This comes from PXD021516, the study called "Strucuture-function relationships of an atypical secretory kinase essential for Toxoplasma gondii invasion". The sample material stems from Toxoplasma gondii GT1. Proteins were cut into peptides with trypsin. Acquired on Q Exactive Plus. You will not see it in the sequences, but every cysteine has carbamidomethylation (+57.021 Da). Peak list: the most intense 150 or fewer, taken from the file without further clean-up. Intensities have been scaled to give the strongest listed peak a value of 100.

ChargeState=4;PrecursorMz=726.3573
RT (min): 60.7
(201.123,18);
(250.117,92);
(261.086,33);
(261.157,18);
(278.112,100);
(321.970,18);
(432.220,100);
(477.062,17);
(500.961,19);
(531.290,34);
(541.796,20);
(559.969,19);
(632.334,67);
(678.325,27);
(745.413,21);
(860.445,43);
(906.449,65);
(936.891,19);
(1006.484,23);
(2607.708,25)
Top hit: NYSPYYNTIDDLKDQIVDLTVGNNK (90%)
Chemical formula: C128H196N32O45
Monoisotopic mass: 2901.4032 Da
Precursor mass error: -1.1 ppm
Explained intensity: 68%
Cleavages seen: 7 of 24
Source protein: Keratin, type I cytoskeletal 9 (KRT9, P35527)
Location: 200-224
Protein's organism: Homo sapiens
Observed mass: 2901.400 Da
Explained peaks:
- internal TV, 201.12
- a2+, 250.12
- b2-NH3+, 261.09
- y2+, 261.16
- b2+, 278.11
- y4+, 432.22
- y5+, 531.29
- y6+, 632.33
- y7+, 745.41
- y8+, 860.45